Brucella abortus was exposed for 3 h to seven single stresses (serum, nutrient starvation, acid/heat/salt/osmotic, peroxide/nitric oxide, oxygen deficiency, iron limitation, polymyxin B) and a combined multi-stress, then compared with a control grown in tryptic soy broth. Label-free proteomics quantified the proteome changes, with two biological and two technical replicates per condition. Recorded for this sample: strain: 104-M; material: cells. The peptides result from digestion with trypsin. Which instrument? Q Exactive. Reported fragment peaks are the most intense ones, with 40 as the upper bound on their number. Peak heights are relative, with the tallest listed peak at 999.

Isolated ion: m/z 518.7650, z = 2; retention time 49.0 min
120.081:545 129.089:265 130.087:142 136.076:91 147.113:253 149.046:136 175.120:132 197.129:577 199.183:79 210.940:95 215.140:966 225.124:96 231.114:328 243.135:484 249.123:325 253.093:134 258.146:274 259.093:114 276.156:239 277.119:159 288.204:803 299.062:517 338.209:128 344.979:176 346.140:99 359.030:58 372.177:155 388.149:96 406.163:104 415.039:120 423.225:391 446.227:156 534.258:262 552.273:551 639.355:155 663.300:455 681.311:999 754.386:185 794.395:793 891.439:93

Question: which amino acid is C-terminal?
K (lysine).

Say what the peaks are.
y1 = 147.11; y2 = 276.16; y3 = 423.23; y4 = 552.27; y5 = 681.31; y6 = 794.40; b2 = 243.14; y1-17 = 130.09; y2-18 = 258.15; y4-18 = 534.26; y5-18 = 663.30; b2-18 = 225.12; b3-18 = 338.21; a2 = 215.14; internal-EF-28 = 249.12; internal-EE = 259.09; internal-EF = 277.12; internal-LEE = 372.18; internal-EEF-18 = 388.15; internal-EEF = 406.16; immonium F = 120.08

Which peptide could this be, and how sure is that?
ELLEEFEK
Estimated confidence: 99%
Runners-up: nothing close

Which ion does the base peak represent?
m/z 681.311 corresponds to y5, i.e. the last 5 residues (EEFEK), charge 1+.

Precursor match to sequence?
The calculated m/z is 518.7635, so the error is +2.9 ppm.